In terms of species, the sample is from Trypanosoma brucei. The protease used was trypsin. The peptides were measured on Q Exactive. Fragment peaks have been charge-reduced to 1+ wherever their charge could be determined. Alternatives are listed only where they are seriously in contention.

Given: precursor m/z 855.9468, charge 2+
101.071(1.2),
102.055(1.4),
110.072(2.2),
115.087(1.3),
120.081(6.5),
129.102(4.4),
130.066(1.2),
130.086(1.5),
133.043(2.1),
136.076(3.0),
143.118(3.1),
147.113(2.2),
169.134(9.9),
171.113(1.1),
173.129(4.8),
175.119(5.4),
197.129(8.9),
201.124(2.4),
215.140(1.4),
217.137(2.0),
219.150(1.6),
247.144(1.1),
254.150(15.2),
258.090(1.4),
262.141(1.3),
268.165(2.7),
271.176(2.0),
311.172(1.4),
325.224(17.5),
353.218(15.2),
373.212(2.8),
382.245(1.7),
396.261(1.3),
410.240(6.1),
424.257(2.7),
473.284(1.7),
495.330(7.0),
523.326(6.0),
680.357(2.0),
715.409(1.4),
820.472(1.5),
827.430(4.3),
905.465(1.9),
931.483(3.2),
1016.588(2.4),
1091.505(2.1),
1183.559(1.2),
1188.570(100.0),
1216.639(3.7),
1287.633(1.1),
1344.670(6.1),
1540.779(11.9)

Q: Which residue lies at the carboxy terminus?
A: Arginine, i.e. R.

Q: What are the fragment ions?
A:
- immonium Q, 101.07
- immonium E, 102.06
- immonium C(cam), 133.04
- a2, 143.12
- internal PV-CO, 169.13
- b2, 171.11
- y1, 175.12
- internal PV, 197.13
- internal PVG, 254.15
- internal PC(+57.02), 258.09
- b3, 268.17
- internal PVGV, 353.22
- a5, 396.26
- b5, 424.26
- y4, 473.28
- a6, 495.33
- b6, 523.33
- y6, 715.41
- y15^2, 827.43
- y8, 931.48
- y9, 1091.51
- y10, 1188.57
- y11, 1287.63
- y12, 1344.67
- y14, 1540.78

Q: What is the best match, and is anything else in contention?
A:
  GIPVGVPC(+57.02)SEIEQAVR [99%]

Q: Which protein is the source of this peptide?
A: Synaptojanin (N-terminal domain), putative (Tb07.28B13.570, Q57WG4), residues 664 to 679.

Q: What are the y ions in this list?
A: y1, y4, y6, y8, y9, y10, y11, y12, y14 and y15.

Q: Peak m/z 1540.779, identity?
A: m/z 1540.779, ion y14, the last 14 residues (PVGVPCSEIEQAVR), charge 1+.